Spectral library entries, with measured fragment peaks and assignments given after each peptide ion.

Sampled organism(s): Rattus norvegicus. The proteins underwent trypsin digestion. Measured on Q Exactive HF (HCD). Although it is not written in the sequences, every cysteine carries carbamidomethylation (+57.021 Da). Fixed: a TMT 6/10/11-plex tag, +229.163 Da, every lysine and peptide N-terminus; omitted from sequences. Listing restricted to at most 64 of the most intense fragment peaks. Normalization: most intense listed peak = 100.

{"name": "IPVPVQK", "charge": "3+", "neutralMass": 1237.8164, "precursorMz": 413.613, "m_z": [101.071,110.072,120.081,136.076,152.107,169.134,173.150,175.156,182.082,197.129,206.659,213.125,215.139,216.914,216.933,216.955,217.981,220.657,230.171,243.666,244.159,248.181,252.670,256.194,273.211,301.208,304.303,315.259,317.202,325.188,331.219,342.253,343.255,344.979,350.731,375.273,376.276,386.301,396.318,440.308,447.315,473.329,486.324,487.309,489.361,503.332,504.335,511.381,523.348,538.372,539.376,541.390,541.826,543.334,545.328,601.388,603.404,609.402,616.358,700.458,707.501,728.453,729.446,735.501], "h": [4,4,6,4,2,23,2,1,1,8,2,1,2,1,4,3,3,7,24,4,4,2,2,3,1,7,1,8,1,2,1,2,56,3,7,2,37,4,1,9,1,1,5,18,2,3,68,12,2,4,100,3,1,2,1,1,17,1,2,10,2,5,1,3], "ann": ["imm Q","","","","","PV-CO internal","","","","PV internal","","","","","","","","","cleaved tag","","y2-NH3^2","","y2^2","","","","","a1","","PVQ internal","","","b1","","y4^2","","y1","","","b2","","","y2-H2O","y2-NH3","","","y2","a3","","","b3","","","","","","y3","","","y4","a5","","","b5"]}
P(correct): 0.99

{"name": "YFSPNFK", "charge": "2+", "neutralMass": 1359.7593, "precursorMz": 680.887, "m_z": [102.056,104.053,110.072,120.081,136.076,173.150,175.119,175.156,176.159,183.150,188.159,211.143,230.171,248.181,272.171,273.212,304.303,334.107,334.663,343.253,365.239,376.277,388.276,393.234,400.275,408.200,457.300,473.328,489.360,492.258,506.321,512.306,523.348,540.301,588.334,599.340,601.811,607.365,627.336,631.369,648.395,662.402,672.377,697.387,702.378,704.382,734.443,744.452,765.363,782.332,783.334,821.475,831.424,832.423,838.422,856.446,897.361,898.356,968.539,996.429,1131.600,1202.642,1203.643,1208.581], "h": [13,6,22,17,15,5,12,6,7,11,6,6,100,18,8,6,7,5,6,8,13,49,6,36,8,7,10,7,8,7,6,6,10,23,7,7,7,6,28,8,39,4,14,6,8,7,41,10,6,5,6,21,8,13,6,8,6,8,25,6,14,20,41,5], "ann": ["","","","imm F","imm Y","","","","","","","","cleaved tag","","","","","","","","a1","y1","","b1","","","","","","","y2-NH3","a2","y2","b2","","a3","","","b3","","","","p-NH3^2","","","","y4","","","","","y5","","","b5","","","","y6","","","","",""]}
P(correct): 0.98

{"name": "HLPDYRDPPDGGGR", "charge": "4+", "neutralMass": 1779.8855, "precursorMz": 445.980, "m_z": [102.056,110.072,112.088,115.087,136.076,149.046,150.045,158.093,167.056,168.055,170.121,175.119,176.160,184.118,213.088,217.675,218.638,223.064,225.043,226.044,230.171,240.661,248.182,255.146,272.170,283.206,324.143,328.164,339.235,341.019,342.019,343.018,343.254,346.184,359.029,360.029,361.026,367.229,372.669,376.200,376.276,430.091,435.201,452.321,461.212,463.308,480.315,487.264,527.297,545.252,550.227,558.265,563.796,573.322,602.771,612.323,616.309,637.308,647.281,651.300,655.319,744.335,745.345,956.403], "h": [6,27,4,3,9,10,3,4,15,6,8,19,3,7,5,10,3,3,4,3,27,4,9,3,6,3,11,4,10,5,15,4,3,35,39,100,26,77,3,7,16,9,11,4,16,3,29,5,4,14,3,8,5,4,5,4,4,3,15,13,23,6,11,3], "ann": ["","imm H","imm R-NH3","","imm Y","","","y1-NH3","","","","y1","","b1^2","PD internal","","","","","","cleaved tag","b2^2","","","","","","y7^2","a1","","","","","y4","","","","b1","","b7^3","","","DYR internal","a2","y5","","b2","","","y10^2","DYRD internal","y6","b7^2","","y11^2","b8^2","","y7-H2O","PDYRD internal","y12^2","y7","PDYRDP internal","",""]}
P(correct): 0.99